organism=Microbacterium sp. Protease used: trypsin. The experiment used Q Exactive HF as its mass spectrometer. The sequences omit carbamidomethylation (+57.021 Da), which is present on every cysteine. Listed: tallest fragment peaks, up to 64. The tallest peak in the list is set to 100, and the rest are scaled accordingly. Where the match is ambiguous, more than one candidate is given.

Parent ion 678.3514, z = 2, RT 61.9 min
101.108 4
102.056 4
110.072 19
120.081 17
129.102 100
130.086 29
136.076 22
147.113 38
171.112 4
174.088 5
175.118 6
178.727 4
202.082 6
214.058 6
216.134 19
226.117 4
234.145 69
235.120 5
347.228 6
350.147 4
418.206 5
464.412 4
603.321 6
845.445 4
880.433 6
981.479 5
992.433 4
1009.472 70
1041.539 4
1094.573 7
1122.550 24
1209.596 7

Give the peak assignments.
y1 147.113, y2 234.145, y3 347.228, y8 1041.539, b2 202.082, b7 880.433, b8 1009.472, b9 1122.550, b10 1209.596, y1-18 129.102, y1-17 130.086, y2-18 216.134, b8-17 992.433, a2 174.088, a8 981.479, imm. K 101.108, imm. E 102.056, imm. F 120.081

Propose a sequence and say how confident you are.
- NSLDRFFEISK - 0.99

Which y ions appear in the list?
y1, y2, y3 and y8.

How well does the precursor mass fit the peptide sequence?
The calculated value is m/z 678.3513, and the resulting error is +0.1 ppm.

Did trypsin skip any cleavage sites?
missed=1; after R5.

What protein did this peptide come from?
NCS2 family permease (NMQ05_05490, A0ACD4B9J7, Microbacterium maritypicum), residues 15 to 25; it is shared, with other genes numbering 1.